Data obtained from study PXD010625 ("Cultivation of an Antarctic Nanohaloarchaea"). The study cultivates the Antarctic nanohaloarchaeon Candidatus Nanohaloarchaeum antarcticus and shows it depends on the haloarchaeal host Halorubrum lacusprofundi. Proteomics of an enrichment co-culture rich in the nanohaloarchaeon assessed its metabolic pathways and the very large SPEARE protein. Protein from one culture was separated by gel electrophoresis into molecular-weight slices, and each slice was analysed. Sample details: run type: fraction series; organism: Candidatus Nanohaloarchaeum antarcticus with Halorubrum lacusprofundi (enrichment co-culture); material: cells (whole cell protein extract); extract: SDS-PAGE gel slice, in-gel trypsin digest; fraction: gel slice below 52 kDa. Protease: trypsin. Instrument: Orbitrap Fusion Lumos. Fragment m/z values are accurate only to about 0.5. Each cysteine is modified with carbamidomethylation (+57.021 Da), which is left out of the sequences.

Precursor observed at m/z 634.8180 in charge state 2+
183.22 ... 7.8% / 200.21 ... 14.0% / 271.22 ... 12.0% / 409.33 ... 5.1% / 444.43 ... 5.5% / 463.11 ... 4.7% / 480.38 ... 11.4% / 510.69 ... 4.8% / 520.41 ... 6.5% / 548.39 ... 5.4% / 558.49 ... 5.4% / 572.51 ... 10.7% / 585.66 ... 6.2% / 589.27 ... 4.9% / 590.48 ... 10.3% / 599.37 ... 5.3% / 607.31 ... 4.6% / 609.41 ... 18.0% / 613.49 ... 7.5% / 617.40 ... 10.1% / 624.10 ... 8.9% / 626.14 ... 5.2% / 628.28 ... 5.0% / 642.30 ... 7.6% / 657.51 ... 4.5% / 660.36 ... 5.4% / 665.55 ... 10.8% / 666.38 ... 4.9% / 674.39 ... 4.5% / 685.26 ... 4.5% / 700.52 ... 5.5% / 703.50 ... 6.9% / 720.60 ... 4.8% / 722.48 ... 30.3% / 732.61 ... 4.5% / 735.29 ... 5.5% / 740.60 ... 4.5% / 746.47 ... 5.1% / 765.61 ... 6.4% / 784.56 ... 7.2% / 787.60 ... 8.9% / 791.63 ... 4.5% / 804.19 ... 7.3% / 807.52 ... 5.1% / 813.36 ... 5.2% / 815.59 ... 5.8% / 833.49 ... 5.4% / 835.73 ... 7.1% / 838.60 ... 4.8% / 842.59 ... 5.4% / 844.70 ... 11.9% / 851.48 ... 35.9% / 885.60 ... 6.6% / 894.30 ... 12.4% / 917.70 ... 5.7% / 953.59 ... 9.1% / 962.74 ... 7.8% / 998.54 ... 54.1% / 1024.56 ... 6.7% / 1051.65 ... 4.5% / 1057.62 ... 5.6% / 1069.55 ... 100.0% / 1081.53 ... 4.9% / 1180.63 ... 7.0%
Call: AQAFELEAFSR
Estimated probability: 99%
Mods: none
Elemental formula: C57H85N15O18
Theoretical neutral mass: 1267.6197 Da
Intensity explained: 51%
Bonds covered: 8 of 10
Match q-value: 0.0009
Annotated peaks:
183.22 ... 7.8% "b2-NH3" / 200.21 ... 14.0% "b2" / 271.22 ... 12.0% "b3" / 409.33 ... 5.1% "y3" / 444.43 ... 5.5% "none" / 463.11 ... 4.7% "none" / 480.38 ... 11.4% "y4" / 510.69 ... 4.8% "none" / 520.41 ... 6.5% "none" / 548.39 ... 5.4% "none" / 558.49 ... 5.4% "none" / 572.51 ... 10.7% "none" / 585.66 ... 6.2% "none" / 589.27 ... 4.9% "none" / 590.48 ... 10.3% "y10-H2O 2+" / 599.37 ... 5.3% "y10 2+" / 607.31 ... 4.6% "none" / 609.41 ... 18.0% "y5" / 613.49 ... 7.5% "none" / 617.40 ... 10.1% "none" / 624.10 ... 8.9% "none" / 626.14 ... 5.2% "none" / 628.28 ... 5.0% "none" / 642.30 ... 7.6% "none" / 657.51 ... 4.5% "none" / 660.36 ... 5.4% "b6" / 665.55 ... 10.8% "none" / 666.38 ... 4.9% "none" / 674.39 ... 4.5% "none" / 685.26 ... 4.5% "none" / 700.52 ... 5.5% "none" / 703.50 ... 6.9% "none" / 720.60 ... 4.8% "none" / 722.48 ... 30.3% "y6" / 732.61 ... 4.5% "none" / 735.29 ... 5.5% "none" / 740.60 ... 4.5% "none" / 746.47 ... 5.1% "none" / 765.61 ... 6.4% "none" / 784.56 ... 7.2% "none" / 787.60 ... 8.9% "none" / 791.63 ... 4.5% "none" / 804.19 ... 7.3% "none" / 807.52 ... 5.1% "none" / 813.36 ... 5.2% "none" / 815.59 ... 5.8% "none" / 833.49 ... 5.4% "y7-H2O" / 835.73 ... 7.1% "none" / 838.60 ... 4.8% "none" / 842.59 ... 5.4% "none" / 844.70 ... 11.9% "none" / 851.48 ... 35.9% "y7" / 885.60 ... 6.6% "none" / 894.30 ... 12.4% "none" / 917.70 ... 5.7% "none" / 953.59 ... 9.1% "none" / 962.74 ... 7.8% "none" / 998.54 ... 54.1% "y8" / 1024.56 ... 6.7% "none" / 1051.65 ... 4.5% "y9-H2O" / 1057.62 ... 5.6% "none" / 1069.55 ... 100.0% "y9" / 1081.53 ... 4.9% "none" / 1180.63 ... 7.0% "y10-NH3"